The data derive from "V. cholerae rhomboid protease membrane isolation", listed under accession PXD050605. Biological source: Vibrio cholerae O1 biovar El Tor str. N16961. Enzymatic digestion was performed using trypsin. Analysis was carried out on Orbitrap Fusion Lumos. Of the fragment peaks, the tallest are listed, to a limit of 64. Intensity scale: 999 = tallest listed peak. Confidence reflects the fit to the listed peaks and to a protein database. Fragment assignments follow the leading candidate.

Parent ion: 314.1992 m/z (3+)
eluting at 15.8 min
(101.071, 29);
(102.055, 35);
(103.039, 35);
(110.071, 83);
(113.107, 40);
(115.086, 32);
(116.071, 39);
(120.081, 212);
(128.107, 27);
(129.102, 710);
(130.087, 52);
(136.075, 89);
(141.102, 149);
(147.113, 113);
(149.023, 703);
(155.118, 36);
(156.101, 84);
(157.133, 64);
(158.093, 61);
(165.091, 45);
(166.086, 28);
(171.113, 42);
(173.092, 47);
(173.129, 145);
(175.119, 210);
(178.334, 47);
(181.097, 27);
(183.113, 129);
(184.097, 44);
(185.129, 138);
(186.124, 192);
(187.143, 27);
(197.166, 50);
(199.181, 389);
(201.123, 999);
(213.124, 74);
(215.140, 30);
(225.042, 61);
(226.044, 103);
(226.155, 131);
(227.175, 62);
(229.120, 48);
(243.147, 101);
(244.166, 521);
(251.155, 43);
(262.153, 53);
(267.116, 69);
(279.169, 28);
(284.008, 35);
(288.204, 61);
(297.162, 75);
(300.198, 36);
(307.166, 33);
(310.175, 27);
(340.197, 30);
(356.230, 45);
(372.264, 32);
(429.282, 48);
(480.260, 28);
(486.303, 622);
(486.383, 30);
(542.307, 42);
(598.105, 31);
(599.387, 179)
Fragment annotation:
m/z 147.113: y1
m/z 244.166: y2
m/z 372.264: y3
m/z 429.282: y4
m/z 486.303: y5
m/z 599.387: y6
m/z 300.198: y6^2
m/z 229.120: b2
m/z 129.102: y1-H2O
m/z 130.087: y1-NH3
m/z 226.155: y2-H2O
m/z 201.123: a2
m/z 243.147: GGK internal
m/z 340.197: GGKP internal
m/z 356.230: LGGK internal
Best hit: DLLLGGKPK 0.99
Molecular formula: C43H77N11O12
Mass error: +0.5 ppm
Backbone bonds with an ion: 7 of 8
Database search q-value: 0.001
Protein: Poly(A) polymerase I (pcnB, Q9KUC8)
Location: 61-69
Species: Vibrio cholerae
Measured neutral mass: 939.576 Da